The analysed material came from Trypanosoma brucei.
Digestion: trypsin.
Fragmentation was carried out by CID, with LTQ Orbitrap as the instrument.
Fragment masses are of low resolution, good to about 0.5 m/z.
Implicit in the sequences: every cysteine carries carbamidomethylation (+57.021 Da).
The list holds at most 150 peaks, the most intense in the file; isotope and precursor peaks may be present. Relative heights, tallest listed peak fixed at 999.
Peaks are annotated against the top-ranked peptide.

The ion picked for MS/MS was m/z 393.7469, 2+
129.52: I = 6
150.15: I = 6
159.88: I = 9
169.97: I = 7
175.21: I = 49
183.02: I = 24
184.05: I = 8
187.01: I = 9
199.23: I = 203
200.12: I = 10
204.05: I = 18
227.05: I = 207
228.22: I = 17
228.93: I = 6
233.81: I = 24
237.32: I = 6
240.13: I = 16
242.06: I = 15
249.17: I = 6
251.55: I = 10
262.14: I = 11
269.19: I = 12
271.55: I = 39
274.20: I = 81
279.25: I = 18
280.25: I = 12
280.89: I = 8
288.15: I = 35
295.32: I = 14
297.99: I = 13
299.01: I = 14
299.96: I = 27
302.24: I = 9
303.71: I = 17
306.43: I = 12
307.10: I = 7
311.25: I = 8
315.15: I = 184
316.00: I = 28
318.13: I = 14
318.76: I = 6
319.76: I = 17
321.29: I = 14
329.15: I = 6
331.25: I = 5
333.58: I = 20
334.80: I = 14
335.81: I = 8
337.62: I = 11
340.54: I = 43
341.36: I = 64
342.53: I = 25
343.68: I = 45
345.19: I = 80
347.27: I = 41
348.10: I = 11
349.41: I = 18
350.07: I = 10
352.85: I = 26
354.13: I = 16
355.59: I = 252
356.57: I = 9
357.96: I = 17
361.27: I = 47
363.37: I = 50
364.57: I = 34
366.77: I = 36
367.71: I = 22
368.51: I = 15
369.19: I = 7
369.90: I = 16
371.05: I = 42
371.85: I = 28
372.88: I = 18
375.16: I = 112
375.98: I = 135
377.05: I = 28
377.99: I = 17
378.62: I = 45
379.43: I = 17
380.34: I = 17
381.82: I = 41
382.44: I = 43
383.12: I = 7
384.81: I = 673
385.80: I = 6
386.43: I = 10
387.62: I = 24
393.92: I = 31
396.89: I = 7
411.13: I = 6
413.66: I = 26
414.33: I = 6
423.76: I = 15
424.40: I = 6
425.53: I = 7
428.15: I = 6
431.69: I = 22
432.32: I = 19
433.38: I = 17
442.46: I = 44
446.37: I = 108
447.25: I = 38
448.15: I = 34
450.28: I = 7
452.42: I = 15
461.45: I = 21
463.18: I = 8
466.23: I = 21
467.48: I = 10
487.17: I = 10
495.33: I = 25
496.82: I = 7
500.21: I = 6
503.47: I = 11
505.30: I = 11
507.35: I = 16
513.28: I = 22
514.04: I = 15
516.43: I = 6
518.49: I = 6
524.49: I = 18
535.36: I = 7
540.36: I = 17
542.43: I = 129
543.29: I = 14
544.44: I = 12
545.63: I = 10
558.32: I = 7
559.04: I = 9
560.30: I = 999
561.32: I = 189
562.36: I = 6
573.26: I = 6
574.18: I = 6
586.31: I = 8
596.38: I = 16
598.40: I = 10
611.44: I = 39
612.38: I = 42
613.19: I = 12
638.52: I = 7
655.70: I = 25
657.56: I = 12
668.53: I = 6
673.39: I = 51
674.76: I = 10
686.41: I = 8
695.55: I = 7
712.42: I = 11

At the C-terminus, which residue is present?
Residue: arginine (R).

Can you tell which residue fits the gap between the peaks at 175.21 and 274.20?
A residue mass of 99.07, that of valine (V), matches the observed gap of 98.99.

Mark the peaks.
560.30 y5, 384.81 precursor-H2O^2, 227.05 b2, 199.23 a2, 561.32 y5 13C, 542.43 y5-H2O, 446.37 y4, 274.20 y2, 345.19 y3, 341.36 b3, 673.39 y6, 175.21 y1, 612.38 b6, 447.25 y4 13C, 495.33 b5-H2O, 513.28 b5, 543.29 y5-H2O 13C, 613.19 b6 13C

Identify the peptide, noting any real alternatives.
ILNTAVR, almost certain

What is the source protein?
Aminopeptidase, putative (Tb10.61.1870, Q387N9), residues 166 to 172.

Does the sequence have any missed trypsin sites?
The peptide contains none.

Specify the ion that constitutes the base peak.
You are looking at y5 at m/z 560.30, which corresponds to the last 5 residues (NTAVR), charge 1+.

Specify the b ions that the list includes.
b2, b3, b5 and b6.